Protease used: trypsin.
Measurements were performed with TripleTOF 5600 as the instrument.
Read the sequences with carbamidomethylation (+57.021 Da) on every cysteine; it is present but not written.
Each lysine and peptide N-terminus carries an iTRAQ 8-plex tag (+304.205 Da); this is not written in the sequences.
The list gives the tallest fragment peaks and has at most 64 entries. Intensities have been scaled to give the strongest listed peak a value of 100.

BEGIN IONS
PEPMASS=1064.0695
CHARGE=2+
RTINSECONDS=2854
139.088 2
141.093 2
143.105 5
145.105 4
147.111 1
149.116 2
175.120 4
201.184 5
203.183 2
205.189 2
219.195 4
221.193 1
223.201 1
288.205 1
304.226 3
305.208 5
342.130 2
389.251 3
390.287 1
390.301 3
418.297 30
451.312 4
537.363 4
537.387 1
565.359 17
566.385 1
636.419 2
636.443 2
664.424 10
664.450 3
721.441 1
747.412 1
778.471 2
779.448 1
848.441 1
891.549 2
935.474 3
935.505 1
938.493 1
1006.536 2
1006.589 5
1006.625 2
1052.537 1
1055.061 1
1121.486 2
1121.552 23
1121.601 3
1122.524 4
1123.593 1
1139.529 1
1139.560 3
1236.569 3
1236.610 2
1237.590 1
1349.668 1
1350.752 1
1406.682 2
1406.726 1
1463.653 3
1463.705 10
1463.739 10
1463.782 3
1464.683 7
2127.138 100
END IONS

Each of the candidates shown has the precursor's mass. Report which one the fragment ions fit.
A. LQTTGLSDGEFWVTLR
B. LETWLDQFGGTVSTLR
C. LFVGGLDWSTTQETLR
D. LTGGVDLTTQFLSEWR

C fits best.

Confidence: firm
Fragment annotation:
  175.120 y1
  288.205 y2
  389.251 y3
  390.301 a1
  418.297 b1
  537.363 a2
  565.359 b2
  636.443 a3
  664.424 b3
  721.441 b4
  747.412 y6
  778.471 b5
  848.441 y7
  891.549 b6
  935.474 y8
  1006.589 b7
  1055.061 p-H2O++
  1121.552 y9
  1236.569 y10
  1349.668 y11
  1406.682 y12
  1463.705 y13
  1463.782 b11-H2O
  2127.138 p